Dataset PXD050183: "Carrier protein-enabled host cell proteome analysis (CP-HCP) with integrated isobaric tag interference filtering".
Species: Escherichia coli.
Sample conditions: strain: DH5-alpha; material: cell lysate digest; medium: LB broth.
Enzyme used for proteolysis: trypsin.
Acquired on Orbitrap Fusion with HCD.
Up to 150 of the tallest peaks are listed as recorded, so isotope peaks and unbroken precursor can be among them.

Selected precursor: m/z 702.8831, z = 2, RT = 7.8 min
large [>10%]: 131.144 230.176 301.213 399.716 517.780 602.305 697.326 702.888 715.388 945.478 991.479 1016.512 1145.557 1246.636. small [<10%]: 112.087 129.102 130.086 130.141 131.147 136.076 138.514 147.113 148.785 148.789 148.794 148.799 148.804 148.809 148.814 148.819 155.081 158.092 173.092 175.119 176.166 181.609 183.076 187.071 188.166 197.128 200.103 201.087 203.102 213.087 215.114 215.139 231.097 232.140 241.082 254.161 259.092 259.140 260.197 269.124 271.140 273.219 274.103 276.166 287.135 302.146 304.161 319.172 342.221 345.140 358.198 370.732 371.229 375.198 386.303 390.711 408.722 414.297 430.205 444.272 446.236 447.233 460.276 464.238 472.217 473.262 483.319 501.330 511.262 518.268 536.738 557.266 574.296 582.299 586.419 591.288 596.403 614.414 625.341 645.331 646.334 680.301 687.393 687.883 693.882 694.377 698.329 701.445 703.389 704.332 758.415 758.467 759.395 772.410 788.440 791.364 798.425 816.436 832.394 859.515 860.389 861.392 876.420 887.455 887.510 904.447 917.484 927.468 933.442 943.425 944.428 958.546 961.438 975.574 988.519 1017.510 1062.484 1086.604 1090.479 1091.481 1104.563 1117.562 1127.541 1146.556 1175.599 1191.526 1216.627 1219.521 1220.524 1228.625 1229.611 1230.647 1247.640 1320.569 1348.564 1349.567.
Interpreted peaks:
  702.888 precursor++
  131.144 reporter ion
  301.213 b1
  991.479 y10
  1104.563 y11
  175.119 y1
  887.510 b7
  703.389 precursor++ isotope
  414.297 b2
  518.268 y5
  273.219 a1
  501.330 b3
  791.364 y8
  958.546 b8
  614.414 b4
  693.882 precursor-H2O++
  158.092 y1-NH3
  758.467 b6
  386.303 a2
  904.447 y9
  859.515 a7
  302.146 y3-NH3
  1086.604 b9
  130.141 reporter ion
  215.114 y2-NH3
  131.147 reporter ion
  586.419 a4
  319.172 y3
  447.233 y4
  112.087 Imm-R-NH3
  596.403 b4-H2O
  483.319 b3-H2O
  1230.647 b11
  232.140 y2
  430.205 y4-NH3
Best match: [TMT6plex]-AISLSGEAQSGR, probability 90%
PTMs: a TMT 6/10/11-plex tag on the N-terminus
Chemical formula: C55[13C]4H102N17[15N]O21
Backbone bonds with an ion: 10 of 11
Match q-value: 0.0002
Organism: Escherichia coli
Order not shown by the fragments: S5-G6